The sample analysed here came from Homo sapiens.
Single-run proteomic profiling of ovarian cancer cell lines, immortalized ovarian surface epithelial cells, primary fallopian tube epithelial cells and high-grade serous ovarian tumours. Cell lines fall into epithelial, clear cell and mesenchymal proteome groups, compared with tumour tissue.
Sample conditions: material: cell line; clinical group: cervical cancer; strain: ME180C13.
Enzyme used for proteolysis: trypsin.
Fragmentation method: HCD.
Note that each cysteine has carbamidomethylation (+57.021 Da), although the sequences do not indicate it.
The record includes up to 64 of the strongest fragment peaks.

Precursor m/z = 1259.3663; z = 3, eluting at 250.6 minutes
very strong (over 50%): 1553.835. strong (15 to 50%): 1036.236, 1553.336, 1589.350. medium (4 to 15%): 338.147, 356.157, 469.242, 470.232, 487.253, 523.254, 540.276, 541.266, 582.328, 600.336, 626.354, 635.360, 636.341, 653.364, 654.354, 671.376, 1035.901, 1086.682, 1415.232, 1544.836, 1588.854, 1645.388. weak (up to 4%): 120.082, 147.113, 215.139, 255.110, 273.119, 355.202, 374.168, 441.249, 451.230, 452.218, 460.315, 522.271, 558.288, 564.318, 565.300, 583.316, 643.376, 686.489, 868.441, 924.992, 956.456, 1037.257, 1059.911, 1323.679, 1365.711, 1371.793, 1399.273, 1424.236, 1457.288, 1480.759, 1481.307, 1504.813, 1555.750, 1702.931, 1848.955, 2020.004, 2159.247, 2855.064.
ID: NGTTILAPPDVQQQYLSSIQHLLGDGLTELITVIK
How sure: very likely, 90%
Modifications: none
Calculated mass: 3775.0408 Da
Error: +9.6 ppm
Explained intensity: 70%
Bonds covered: 11 of 34
Measured neutral mass: 3775.077 Da
Residues whose order the peaks leave open: N1-T3, P9-L22, L23-D25, G26-E29, T32-I34
Assigned peaks: y1 147.11, int(TI) 215.14, b3-H2O 255.11, b3 273.12, b4-H2O 356.16, b4 374.17, y4 460.32, b5-H2O 469.24, b5-NH3 470.23, b5 487.25, b6-H2O 582.33, b6-NH3 583.32, b6 600.34, a7 643.38, b7-H2O 653.36, b7-NH3 654.35, b7 671.38, y6 686.49, y10 1086.68, b26-NH3^2 1365.71, y13 1371.79, y27^2 1504.81, y28-NH3^2 1544.84, y28^2 1553.34, y28^2 13C 1553.84, y29^2 1588.85, y29^2 13C 1589.35, y30^2 1645.39